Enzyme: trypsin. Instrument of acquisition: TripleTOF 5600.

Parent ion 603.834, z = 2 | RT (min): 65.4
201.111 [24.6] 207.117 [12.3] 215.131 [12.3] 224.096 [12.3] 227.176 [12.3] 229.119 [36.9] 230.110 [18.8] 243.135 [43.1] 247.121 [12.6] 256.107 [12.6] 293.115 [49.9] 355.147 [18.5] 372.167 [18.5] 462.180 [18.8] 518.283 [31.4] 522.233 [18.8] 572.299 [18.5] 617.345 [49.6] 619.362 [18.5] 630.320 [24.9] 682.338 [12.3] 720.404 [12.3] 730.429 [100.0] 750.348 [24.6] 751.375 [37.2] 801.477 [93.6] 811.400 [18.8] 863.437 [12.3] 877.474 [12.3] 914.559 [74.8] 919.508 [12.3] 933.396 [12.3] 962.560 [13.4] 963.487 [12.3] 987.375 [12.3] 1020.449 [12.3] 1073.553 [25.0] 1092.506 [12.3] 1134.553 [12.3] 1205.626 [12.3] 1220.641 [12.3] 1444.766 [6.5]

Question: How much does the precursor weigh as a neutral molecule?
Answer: 1205.653 Da, which is the difference m/z − 1.00728 multiplied by 2.

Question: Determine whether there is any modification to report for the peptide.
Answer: No.

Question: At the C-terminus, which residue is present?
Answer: Lysine, written K.

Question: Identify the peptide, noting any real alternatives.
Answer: EYIALVEELK
ID confidence: 99%

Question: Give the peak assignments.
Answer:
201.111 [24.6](unassigned) 207.117 [12.3](unassigned) 215.131 [12.3](unassigned) 224.096 [12.3](unassigned) 227.176 [12.3](unassigned) 229.119 [36.9](int(VE)) 230.110 [18.8](unassigned) 243.135 [43.1](int(EL)) 247.121 [12.6](unassigned) 256.107 [12.6](unassigned) 293.115 [49.9](b2) 355.147 [18.5](unassigned) 372.167 [18.5](unassigned) 462.180 [18.8](unassigned) 518.283 [31.4](y4) 522.233 [18.8](unassigned) 572.299 [18.5](b5-H2O) 617.345 [49.6](y5) 619.362 [18.5](unassigned) 630.320 [24.9](unassigned) 682.338 [12.3](unassigned) 720.404 [12.3](unassigned) 730.429 [100.0](y6) 750.348 [24.6](unassigned) 751.375 [37.2](unassigned) 801.477 [93.6](y7) 811.400 [18.8](unassigned) 863.437 [12.3](unassigned) 877.474 [12.3](unassigned) 914.559 [74.8](y8) 919.508 [12.3](unassigned) 933.396 [12.3](unassigned) 962.560 [13.4](unassigned) 963.487 [12.3](unassigned) 987.375 [12.3](unassigned) 1020.449 [12.3](unassigned) 1073.553 [25.0](unassigned) 1092.506 [12.3](unassigned) 1134.553 [12.3](unassigned) 1205.626 [12.3](unassigned) 1220.641 [12.3](unassigned) 1444.766 [6.5](unassigned)

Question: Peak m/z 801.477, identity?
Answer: The annotation at m/z 801.477 is y7, which stands for the last 7 residues (ALVEELK), charge 1+.

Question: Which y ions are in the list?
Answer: y4, y5, y6, y7 and y8.